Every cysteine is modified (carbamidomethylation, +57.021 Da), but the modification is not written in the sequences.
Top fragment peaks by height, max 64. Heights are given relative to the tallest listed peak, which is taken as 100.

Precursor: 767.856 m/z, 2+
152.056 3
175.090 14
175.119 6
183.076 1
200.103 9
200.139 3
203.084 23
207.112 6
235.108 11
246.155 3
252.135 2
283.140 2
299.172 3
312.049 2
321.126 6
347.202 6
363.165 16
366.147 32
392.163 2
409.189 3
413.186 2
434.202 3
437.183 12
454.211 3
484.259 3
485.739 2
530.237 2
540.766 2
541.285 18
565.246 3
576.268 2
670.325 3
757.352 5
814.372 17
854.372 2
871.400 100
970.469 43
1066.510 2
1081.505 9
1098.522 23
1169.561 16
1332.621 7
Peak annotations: y1 +R at 175.119; y2 +A at 246.155; y3 +T at 347.202; y4 +H at 484.259; y5 +G at 541.285; y6 +E at 670.325; y7 +S at 757.352; y8 +G at 814.372; y9 +G at 871.400; y10 +V at 970.469; y10 2+ at 485.739; y11 +Q at 1098.522; y12 +A at 1169.561; y13 +Y at 1332.621; b2 +AM at 203.084; b3 +Y at 366.147; b4 +A at 437.183; b5 +Q at 565.246; y9-NH3 at 854.372; y11-NH3 at 1081.505; y11-H2O 2+ at 540.766; a2 at 175.090; a4 at 409.189; AQ internal at 200.103; YA-CO internal at 207.112; YA internal at 235.108; AQV internal at 299.172; YAQ internal at 363.165
Hits:
* AMYAQVGGSEGHTAR (firm)
Formula: C63H99N21O22S
Theoretical neutral mass: 1533.6994 Da
Share of listed intensity explained: 92%
Bonds covered: 13 of 14
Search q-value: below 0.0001
Organism: Ruegeria pomeroyi
Residues whose order the peaks leave open: A1-M2

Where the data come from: Species listed for the study: Alteromonas macleodii and Ruegeria pomeroyi DSS-3. Sample details: strain: DSS-3; material: cells; medium: acetate. Proteins were cut into peptides with trypsin. Instrument of acquisition: Orbitrap Fusion.